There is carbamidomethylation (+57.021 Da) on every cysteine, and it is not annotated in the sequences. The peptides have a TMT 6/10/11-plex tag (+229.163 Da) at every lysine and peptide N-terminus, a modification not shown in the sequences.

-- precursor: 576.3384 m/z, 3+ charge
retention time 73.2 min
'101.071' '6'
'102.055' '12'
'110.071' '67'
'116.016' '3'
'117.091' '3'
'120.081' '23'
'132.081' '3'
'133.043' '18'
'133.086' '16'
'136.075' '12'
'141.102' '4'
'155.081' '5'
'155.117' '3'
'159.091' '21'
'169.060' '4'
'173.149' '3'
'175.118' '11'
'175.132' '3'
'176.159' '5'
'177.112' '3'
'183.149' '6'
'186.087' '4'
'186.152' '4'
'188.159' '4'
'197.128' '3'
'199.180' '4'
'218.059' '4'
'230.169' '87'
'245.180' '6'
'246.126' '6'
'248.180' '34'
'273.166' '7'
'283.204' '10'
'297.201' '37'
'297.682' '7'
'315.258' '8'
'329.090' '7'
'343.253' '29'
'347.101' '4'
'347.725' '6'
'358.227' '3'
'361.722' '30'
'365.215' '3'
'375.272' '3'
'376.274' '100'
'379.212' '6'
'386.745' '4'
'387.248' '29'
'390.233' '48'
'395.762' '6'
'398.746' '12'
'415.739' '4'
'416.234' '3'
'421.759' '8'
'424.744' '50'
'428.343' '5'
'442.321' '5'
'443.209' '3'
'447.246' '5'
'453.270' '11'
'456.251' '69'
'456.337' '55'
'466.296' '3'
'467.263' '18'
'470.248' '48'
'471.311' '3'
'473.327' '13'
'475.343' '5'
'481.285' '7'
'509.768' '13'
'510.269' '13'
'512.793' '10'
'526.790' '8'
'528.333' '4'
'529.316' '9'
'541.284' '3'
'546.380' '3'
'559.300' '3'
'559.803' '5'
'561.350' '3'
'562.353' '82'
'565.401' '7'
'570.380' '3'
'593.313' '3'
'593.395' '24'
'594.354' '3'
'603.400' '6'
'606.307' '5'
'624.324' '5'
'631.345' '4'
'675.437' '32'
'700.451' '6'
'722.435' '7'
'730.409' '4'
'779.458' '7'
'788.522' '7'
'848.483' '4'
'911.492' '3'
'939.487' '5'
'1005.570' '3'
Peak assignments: {"y1": 376.274, "cleaved tag": 230.169, "y2": 562.353, "imm. H": 110.071, "b2": 456.337, "b5++": 390.233, "b6++": 470.248, "b3++": 297.201, "y3": 675.437, "b4++": 361.722, "b1": 343.253, "b3": 593.395, "imm. W": 159.091, "imm. C(cam)": 133.043, "imm. E": 102.055, "b7++": 526.790, "a1": 315.258, "b5": 779.458, "y4": 788.522, "internal EGC-H2O": 329.090, "b4": 722.435, "y2-NH3++": 273.166, "a3": 565.401, "a2": 428.343, "b6": 939.487, "internal EGC": 347.101, "internal GC": 218.059, "y7-NH3++": 559.300, "y6": 1005.570, "a6": 911.492}
Putative peptide: LIHEGCLLWK
Chance of being right: 99%
Modifications: only the fixed ones
Monoisotopic mass: 1726.0006 Da
Error: -4.2 ppm
Intensity explained: 57%
Cleavages seen: 9 of 9
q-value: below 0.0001
Protein: Rho guanine nucleotide exchange factor 2 (Arhgef2, Q60875)
Protein positions: 474-483
Precursor neutral mass: 1725.993 Da
Order taken from the database: none

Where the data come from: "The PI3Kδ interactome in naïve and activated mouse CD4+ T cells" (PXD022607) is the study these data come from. Taxon: Mus musculus. Sample details: material: CD4+ T cell blasts; extract: streptavidin affinity purification; mixed: p110δ-AviTag vs control pull-down, unstimulated vs TCR-stimulated. The proteins had been digested by trypsin. Instrument: Q Exactive Plus; fragmentation: HCD.